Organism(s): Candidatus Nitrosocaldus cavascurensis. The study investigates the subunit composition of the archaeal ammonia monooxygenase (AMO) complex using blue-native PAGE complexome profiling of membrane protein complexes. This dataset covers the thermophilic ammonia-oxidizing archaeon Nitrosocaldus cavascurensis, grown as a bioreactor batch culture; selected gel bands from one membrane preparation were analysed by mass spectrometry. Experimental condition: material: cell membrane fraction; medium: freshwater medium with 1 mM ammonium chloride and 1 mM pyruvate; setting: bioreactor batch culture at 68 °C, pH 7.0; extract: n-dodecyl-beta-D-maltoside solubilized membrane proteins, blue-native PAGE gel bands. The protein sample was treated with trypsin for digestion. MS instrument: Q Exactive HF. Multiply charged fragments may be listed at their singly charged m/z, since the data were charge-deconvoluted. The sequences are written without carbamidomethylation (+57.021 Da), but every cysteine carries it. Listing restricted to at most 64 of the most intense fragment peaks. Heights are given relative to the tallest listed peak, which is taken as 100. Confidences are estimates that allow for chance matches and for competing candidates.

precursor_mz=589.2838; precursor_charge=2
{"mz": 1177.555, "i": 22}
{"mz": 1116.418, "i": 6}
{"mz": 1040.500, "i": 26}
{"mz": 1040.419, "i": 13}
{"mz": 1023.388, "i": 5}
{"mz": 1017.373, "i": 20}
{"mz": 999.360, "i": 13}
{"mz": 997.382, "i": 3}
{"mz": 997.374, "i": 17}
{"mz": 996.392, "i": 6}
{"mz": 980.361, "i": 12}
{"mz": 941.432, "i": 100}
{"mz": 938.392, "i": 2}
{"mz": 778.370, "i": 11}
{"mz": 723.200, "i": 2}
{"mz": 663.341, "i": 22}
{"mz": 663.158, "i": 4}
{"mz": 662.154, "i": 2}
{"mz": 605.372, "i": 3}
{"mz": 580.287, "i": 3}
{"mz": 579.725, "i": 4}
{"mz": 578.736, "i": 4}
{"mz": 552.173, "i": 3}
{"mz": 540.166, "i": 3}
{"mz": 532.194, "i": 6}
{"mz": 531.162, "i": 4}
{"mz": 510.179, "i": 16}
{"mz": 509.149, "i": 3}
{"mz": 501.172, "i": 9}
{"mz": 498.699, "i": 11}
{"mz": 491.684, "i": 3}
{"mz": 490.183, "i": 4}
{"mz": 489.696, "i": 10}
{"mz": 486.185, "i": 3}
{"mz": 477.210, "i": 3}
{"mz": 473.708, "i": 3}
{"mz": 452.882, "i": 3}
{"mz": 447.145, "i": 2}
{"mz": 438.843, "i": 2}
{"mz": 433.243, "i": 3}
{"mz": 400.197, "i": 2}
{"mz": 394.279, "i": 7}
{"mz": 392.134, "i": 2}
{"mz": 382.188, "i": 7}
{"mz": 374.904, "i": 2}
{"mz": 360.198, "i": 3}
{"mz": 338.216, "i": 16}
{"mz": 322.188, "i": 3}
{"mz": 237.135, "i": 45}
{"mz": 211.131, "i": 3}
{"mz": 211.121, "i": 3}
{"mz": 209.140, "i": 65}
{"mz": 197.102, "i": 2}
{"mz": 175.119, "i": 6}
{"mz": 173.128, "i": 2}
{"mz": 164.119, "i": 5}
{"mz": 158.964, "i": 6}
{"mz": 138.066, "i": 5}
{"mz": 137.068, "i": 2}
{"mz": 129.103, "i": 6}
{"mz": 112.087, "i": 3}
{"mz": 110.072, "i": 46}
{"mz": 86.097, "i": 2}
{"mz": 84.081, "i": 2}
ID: HVYDSSAVGSR (prob. 99%)
Formula: C49H76N16O18
Calculated mass: 1176.5523 Da
Precursor mass error: +0.6 ppm
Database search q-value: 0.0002
From protein: Putative adhesin (NCAV_1344, A0A2K5AS86)
Species: Candidatus Nitrosocaldus
Order taken from the database: S5-S10
Fragment assignments: 175.119 y1, 663.341 y7, 778.370 y8, 941.432 y9, 1040.500 y10, 237.135 b2, 400.197 b3, 382.188 b3-H2O, 209.140 a2, 1177.555 precursor, 110.072 H immonium, 112.087 R-NH3 immonium